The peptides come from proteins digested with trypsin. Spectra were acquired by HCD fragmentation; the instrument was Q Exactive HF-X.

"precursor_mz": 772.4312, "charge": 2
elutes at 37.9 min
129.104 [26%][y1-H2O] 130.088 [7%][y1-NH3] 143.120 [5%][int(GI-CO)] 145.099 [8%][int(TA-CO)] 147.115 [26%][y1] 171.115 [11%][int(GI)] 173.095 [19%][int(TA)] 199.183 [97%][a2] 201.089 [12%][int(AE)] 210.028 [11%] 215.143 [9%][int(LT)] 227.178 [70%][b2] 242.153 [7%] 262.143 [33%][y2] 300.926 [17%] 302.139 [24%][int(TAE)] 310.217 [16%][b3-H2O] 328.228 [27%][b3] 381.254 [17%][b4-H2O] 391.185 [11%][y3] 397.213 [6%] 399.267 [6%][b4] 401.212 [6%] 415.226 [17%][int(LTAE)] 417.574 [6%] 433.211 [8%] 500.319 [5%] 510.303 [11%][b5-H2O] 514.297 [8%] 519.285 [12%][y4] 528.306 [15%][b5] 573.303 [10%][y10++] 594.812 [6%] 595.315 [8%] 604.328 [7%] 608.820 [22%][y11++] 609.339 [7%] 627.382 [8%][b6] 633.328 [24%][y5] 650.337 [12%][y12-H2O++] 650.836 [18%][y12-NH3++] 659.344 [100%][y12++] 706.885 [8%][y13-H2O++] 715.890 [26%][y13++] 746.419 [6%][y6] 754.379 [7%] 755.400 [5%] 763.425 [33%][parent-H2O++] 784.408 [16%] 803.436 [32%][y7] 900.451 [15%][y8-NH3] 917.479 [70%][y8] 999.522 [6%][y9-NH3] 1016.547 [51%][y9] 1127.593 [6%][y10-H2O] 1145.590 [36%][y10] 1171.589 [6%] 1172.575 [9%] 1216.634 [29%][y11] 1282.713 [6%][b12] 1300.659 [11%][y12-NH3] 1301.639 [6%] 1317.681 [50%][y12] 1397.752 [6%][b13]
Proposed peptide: LLTAEVNGINKEDK, 0.99
Mods: none | Error: +14.6 ppm | Intensity explained: 87% | Cleavages seen: 13 of 13 | Neutral mass: 1542.848 Da